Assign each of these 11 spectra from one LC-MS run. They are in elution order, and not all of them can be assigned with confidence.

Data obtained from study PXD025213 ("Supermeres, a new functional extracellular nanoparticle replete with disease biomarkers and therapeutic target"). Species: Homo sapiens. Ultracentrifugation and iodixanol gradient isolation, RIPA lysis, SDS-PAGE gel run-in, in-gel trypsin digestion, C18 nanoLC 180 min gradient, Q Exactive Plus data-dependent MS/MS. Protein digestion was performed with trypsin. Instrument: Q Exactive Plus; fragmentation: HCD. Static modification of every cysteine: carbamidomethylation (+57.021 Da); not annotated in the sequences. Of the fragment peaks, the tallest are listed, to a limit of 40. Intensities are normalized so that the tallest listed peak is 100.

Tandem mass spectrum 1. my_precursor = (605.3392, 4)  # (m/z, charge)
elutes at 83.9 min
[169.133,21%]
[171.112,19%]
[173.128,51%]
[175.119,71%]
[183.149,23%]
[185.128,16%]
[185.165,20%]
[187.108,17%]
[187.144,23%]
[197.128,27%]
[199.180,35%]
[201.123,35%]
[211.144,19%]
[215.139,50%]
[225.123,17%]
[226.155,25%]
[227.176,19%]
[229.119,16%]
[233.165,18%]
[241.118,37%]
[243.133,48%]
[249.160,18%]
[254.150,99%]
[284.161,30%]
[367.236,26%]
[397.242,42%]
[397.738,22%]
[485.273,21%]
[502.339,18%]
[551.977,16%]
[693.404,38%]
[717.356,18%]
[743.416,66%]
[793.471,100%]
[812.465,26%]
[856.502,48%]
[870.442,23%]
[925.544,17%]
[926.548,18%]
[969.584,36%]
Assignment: [Delta:H(2)C(2)]-INIYEVM[Oxidation]KPPAEVVPGHLITR [outside chance, 35%]; something unlisted [favoured, 65%]
Labelled peaks:
175.119 → y1
226.155 → a2
254.150 → b2
367.236 → b3
397.242 → y7++
502.339 → y4
693.404 → y13++
793.471 → y7

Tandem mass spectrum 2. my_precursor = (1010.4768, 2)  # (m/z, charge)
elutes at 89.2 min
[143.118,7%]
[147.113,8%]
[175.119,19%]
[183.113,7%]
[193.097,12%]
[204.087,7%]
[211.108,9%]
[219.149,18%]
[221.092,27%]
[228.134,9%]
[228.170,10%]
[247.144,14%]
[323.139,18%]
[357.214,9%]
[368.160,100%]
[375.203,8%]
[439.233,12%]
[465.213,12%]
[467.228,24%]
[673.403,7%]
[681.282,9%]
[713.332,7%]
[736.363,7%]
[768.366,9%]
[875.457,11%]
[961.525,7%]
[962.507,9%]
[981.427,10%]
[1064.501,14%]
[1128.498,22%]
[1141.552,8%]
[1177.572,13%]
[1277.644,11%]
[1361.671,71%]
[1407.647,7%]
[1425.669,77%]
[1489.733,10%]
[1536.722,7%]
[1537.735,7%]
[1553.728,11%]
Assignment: GYFVQPTVFSNVTDE[Methyl]M[Oxidation]R [probable, 90%]
Labelled peaks:
175.119 → y1
193.097 → a2
219.149 → int. FV-CO
221.092 → b2
228.134 → int. VQ
247.144 → int. FV
368.160 → b3
375.203 → int. FVQ
439.233 → a4
465.213 → y3
467.228 → b4
681.282 → y5
713.332 → y12++
768.366 → y13-H2O++
981.427 → y8
1064.501 → y9-CH4SO
1128.498 → y9
1361.671 → y12-CH4SO
1407.647 → y12-H2O
1425.669 → y12
1489.733 → y13-CH4SO
1537.735 → b14-H2O
1553.728 → y13

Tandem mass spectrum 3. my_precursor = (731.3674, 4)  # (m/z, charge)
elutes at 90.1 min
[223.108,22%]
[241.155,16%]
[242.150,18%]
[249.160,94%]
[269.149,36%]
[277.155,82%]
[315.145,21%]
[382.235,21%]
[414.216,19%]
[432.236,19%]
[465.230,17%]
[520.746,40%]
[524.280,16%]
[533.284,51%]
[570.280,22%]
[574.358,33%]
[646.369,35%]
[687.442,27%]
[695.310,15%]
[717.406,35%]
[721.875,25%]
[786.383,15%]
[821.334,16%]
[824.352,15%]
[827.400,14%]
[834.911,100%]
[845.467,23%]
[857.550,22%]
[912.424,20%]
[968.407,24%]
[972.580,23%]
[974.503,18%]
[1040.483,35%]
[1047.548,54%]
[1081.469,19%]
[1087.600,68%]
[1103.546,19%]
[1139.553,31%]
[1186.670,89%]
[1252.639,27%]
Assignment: LQIHSM[Oxidation]ADQVLPPGWQEEQAITWAR as its M+2 isotope [secure, 99%]
Labelled peaks:
242.150 → b2
432.236 → y3
520.746 → b9++
533.284 → y4
570.280 → b10++
646.369 → y5
717.406 → y6
786.383 → y13++
834.911 → y14++
845.467 → y7
912.424 → b8
974.503 → y8
1040.483 → b9
1103.546 → y9
1139.553 → b10
1252.639 → b11

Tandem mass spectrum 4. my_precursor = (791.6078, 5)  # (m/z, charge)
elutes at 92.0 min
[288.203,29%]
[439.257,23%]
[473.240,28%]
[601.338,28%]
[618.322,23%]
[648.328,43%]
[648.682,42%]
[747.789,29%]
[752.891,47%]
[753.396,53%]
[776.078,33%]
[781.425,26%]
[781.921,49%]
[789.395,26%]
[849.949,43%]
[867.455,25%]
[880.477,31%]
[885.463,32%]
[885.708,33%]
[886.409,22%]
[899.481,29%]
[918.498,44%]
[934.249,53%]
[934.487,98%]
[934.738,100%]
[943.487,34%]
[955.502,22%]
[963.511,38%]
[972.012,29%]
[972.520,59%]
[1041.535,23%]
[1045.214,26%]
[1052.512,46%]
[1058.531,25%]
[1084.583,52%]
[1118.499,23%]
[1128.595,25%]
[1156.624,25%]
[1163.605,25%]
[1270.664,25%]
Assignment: AM[Oxidation]PVFEKPFYSAEIAESIQVHSPVVHVQANSPEGLK as its M+2 isotope [uncertain, 60%]; something unlisted [uncertain, 40%]
Labelled peaks:
776.078 → y22+++
781.425 → y15++
781.921 → y15++ iso1
849.949 → y16++
880.477 → y25+++
899.481 → y17++
943.487 → y9
963.511 → y18++
1045.214 → y29+++
1163.605 → y22++

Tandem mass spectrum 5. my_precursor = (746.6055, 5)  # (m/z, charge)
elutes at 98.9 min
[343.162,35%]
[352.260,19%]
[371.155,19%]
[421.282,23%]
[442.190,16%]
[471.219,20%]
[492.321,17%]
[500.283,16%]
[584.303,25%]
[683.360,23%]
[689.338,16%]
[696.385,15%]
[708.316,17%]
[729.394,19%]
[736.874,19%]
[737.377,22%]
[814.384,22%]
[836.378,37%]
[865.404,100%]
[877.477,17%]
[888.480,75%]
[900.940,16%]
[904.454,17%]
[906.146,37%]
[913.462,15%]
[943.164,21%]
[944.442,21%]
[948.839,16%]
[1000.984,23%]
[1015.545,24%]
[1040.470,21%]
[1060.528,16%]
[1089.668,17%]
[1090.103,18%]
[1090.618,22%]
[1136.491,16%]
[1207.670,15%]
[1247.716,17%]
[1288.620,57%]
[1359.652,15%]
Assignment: NDIQIVSLQSSEPHPHLDVLLFVEKPGSAQISTK as its M+2 isotope [probable, 85%]; something unlisted [outside chance, 15%]
Labelled peaks:
343.162 → b3
471.219 → b4
500.283 → y10-NH3++
584.303 → b5
683.360 → b6
696.385 → y13++
888.480 → y9
906.146 → y25+++
948.839 → y26+++
1015.545 → y28+++
1090.103 → y20++

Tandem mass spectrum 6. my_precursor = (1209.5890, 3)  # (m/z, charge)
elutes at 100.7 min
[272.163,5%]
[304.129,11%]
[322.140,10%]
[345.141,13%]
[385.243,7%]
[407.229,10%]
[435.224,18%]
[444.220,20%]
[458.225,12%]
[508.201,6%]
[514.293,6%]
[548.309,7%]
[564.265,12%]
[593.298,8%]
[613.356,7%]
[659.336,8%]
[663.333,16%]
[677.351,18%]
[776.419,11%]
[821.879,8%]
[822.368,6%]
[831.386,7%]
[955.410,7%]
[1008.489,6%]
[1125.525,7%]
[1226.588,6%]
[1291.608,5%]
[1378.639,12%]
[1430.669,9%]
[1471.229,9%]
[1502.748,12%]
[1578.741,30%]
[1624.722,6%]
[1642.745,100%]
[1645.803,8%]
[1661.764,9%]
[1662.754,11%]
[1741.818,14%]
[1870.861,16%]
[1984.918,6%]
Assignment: ITQDYPQFGEVVLLVNM[Oxidation]PADSPADEGQHLPDGR as its M+2 isotope [uncertain, 55%]; something unlisted [uncertain, 45%]
Labelled peaks:
444.220 → y4
458.225 → b4
822.368 → y16-H2O++
831.386 → y16++
1008.489 → y9
1291.608 → y12
1378.639 → y13
1502.748 → y28++
1661.764 → y16
1662.754 → y16 iso1

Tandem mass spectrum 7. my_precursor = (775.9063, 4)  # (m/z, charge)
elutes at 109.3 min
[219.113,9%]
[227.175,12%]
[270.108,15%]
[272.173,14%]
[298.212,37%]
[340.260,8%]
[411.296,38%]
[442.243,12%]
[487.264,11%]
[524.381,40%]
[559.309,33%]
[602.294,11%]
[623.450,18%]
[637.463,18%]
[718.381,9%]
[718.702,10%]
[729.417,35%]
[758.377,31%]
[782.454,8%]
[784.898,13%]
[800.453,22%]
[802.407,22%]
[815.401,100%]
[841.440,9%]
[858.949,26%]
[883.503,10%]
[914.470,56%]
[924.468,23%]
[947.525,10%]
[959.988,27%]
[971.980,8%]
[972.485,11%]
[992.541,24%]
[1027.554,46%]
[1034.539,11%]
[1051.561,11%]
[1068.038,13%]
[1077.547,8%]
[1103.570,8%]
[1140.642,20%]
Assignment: VM[Oxidation]YRPPPAAPHLQELMAFSFAGLPESVK as its M+1 isotope [probable, 90%]
Labelled peaks:
219.113 → a2
559.309 → y5
729.417 → y7
800.453 → y8
802.407 → b14++
858.949 → b15++
924.468 → b16++
947.525 → y9
959.988 → b17++
1068.038 → b19-H2O++

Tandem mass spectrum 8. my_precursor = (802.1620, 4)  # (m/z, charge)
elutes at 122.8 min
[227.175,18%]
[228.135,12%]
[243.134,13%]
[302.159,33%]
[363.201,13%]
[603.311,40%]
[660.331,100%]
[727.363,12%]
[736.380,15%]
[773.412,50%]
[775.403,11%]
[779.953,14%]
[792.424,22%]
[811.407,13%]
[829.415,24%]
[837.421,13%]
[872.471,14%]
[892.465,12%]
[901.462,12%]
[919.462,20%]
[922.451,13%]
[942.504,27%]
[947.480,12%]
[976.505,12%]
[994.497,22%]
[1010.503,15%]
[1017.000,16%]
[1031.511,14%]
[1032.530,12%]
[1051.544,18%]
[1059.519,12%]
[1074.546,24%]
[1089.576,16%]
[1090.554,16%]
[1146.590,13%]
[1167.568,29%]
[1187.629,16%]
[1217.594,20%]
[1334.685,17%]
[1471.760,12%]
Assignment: IPDRPYSLFEGM[Oxidation]AGAIHFLSDVLGPE[Methyl]TSR [probable, 85%]; something unlisted [outside chance, 15%]
Labelled peaks:
302.159 → y5++
363.201 → y3
603.311 → y5
660.331 → y6
736.380 → y13++
773.412 → y7
811.407 → b7-H2O
829.415 → b7
872.471 → y8
892.465 → y17++
942.504 → b8
994.497 → y19++
1031.511 → y28+++
1074.546 → y10
1089.576 → b9
1167.568 → b21++
1187.629 → y11
1334.685 → y12
1471.760 → y13

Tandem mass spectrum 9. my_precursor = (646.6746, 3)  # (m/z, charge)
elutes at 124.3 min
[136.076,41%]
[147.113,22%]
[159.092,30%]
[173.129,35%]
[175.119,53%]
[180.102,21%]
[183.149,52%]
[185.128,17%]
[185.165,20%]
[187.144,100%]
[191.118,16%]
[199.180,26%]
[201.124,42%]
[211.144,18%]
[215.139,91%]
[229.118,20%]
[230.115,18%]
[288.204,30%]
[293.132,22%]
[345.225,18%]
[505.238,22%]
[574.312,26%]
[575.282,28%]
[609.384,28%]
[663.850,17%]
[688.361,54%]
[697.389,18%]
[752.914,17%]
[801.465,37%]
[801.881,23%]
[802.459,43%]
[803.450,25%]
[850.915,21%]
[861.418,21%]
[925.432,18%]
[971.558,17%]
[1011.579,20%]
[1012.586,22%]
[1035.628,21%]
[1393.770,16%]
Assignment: LM[Oxidation]WLFGCPLLLDDVAR as its M+3 isotope [favoured, 80%]; something unlisted [outside chance, 20%]
Labelled peaks:
159.092 → imm W
175.119 → y1
345.225 → y3
575.282 → y5
688.361 → y6
1011.579 → y9
1012.586 → y9 iso1

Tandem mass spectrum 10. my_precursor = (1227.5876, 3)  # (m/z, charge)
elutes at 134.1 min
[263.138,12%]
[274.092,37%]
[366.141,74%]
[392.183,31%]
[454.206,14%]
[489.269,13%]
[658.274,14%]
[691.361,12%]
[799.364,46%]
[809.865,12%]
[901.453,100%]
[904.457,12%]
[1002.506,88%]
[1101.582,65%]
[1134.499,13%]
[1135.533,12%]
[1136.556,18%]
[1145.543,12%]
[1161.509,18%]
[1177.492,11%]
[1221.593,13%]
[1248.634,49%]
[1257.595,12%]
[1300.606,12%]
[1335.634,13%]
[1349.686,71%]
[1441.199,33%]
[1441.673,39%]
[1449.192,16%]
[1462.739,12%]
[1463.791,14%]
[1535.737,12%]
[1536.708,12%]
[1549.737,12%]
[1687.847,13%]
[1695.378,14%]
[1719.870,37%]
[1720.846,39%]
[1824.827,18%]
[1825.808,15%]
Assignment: YDLLFM[Oxidation]PPSFPFGGMENPCLTFVTPCLLAGDR as its M+2 isotope [uncertain, 60%]; YDLLFM[Oxidation]PPSFPFGGMEN[Deamidated]PCLTFVTPCLLAGDR as its M+1 isotope [outside chance, 30%]
Labelled peaks (first sequence):
392.183 → b3
489.269 → int. DLLF
799.364 → b6
901.453 → y8
1002.506 → y9
1101.582 → y10
1248.634 → y11
1349.686 → y12
1719.870 → y15

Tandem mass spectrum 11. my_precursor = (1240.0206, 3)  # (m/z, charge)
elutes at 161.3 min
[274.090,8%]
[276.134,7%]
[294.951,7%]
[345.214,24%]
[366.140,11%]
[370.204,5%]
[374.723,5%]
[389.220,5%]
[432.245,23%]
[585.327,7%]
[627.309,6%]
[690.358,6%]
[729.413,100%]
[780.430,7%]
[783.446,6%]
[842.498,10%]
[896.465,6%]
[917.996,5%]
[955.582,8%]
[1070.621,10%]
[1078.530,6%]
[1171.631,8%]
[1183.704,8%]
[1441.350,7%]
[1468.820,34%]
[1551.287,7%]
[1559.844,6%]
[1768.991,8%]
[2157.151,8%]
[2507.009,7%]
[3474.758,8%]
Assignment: AILEGTKPM[Oxidation]TLFQIQFLNSVGDLLDLIPSLSPTK as its M+2 isotope [favoured, 80%]; AILEGTKPM[Oxidation]TLFQIQFLN[Deamidated]SVGDLLDLIPSLSPTK as its M+1 isotope [outside chance, 10%]
Labelled peaks (first sequence):
276.134 → int. FQ
345.214 → y3
389.220 → int. LFQ
432.245 → y4
585.327 → b6
729.413 → y7
780.430 → b14++
842.498 → y8
917.996 → b16++
955.582 → y9
1070.621 → y10
1171.631 → b11
1183.704 → y11
1468.820 → y14
1559.844 → b14
1768.991 → y17
2157.151 → y20